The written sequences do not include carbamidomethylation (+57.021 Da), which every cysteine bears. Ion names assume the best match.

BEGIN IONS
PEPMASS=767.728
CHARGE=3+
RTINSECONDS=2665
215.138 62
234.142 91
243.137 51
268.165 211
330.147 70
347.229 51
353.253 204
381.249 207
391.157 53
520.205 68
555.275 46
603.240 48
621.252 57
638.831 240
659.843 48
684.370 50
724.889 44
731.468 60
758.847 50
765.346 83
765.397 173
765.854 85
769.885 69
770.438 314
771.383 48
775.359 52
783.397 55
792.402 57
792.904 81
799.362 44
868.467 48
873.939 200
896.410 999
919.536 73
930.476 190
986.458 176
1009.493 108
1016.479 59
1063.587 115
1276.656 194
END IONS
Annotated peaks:
a2: 215.138
b2: 243.137
y14-H2O++: 783.397
y14++: 792.402
y14++ isotope: 792.904
y7: 868.467
y15++: 873.939
y16++: 930.476
Rank 1: EIAQLYGTEVSLEAVEEHRK (90%)
PTMs: none
Matched intensity: 15%
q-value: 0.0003

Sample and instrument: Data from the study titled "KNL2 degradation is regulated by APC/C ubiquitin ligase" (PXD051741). The sample material stems from Arabidopsis thaliana. Conditions of this sample: extract: IgG bead affinity purification, in-gel tryptic digest. The protein sample was treated with trypsin for digestion. For these measurements the instrument was maXis.